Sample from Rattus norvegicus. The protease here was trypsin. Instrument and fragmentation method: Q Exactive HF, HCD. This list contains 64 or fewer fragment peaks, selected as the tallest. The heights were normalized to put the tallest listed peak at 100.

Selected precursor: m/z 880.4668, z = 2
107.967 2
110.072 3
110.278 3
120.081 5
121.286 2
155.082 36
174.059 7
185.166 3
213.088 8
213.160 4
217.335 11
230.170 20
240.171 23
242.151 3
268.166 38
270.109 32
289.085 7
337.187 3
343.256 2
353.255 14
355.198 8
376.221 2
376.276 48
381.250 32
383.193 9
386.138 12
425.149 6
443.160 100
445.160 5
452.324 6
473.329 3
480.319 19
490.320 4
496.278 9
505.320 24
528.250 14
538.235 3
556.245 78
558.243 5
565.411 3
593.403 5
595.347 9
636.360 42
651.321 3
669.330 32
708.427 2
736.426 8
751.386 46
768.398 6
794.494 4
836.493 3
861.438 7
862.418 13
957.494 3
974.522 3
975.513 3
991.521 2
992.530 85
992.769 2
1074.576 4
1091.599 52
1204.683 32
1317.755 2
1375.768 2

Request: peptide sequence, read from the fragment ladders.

The precursor at m/z 880.4668, charge 2+, has a neutral mass of 1758.919 Da.

Start at 19.018 (water plus a proton) and follow the y series from the C-terminus:
y1 376.276: +357.258 = K(+229.16)
y2 505.320: +129.044 = E
y3 636.360: +131.040 = M
y4 751.386: +115.026 = D
y6 992.530: +241.144 = tentatively L/I + Q, order unknown
y7 1091.599: +99.069 = V
y8 1204.683: +113.084 = L/I
y9 1317.755: +113.072 = L/I
From the last y ion up to MH+: 442.17 = a gap, left open

b ions, from the N-terminus, starting at a proton (1.007):
b1 174.059: +173.052 = M with the terminal +42.01
b2 289.085: +115.026 = D
b3 386.138: +97.053 = P
b4 443.160: +57.022 = G
b5 556.245: +113.085 = L/I
b6 669.330: +113.085 = L/I
b7 768.398: +99.068 = V

From these steps alone: [Acetyl]-MDPGLLV{241.144}DMEK[TMT6plex]. Read L as L or I.

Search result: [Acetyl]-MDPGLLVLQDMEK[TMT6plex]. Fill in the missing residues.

LQ weighs 241.143, for the gap of 241.144.
Peptide mass: 1758.910 Da (calculated).

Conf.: confident
Matched peaks: 376.276 y1, 505.320 y2, 636.360 y3, 751.386 y4, 992.530 y6, 1091.599 y7, 1204.683 y8, 1317.755 y9, 736.426 y11++, 174.059 b1, 289.085 b2, 386.138 b3, 443.160 b4, 556.245 b5, 669.330 b6, 768.398 b7, 861.438 y5-H2O, 862.418 y5-NH3, 974.522 y6-H2O, 975.513 y6-NH3, 1074.576 y7-NH3, 425.149 b4-H2O, 538.235 b5-H2O, 651.321 b6-H2O, 991.521 b9-H2O, 528.250 a5, 155.082 internal-PG, 185.166 internal-LV-CO, 213.088 internal-DP, 213.160 internal-LV, 242.151 internal-LQ, 268.166 internal-PGL, 270.109 internal-DPG, 381.250 internal-PGLL, 383.193 internal-DPGL, 480.319 internal-PGLLV, 593.403 internal-PGLLVL, 230.170 tag ion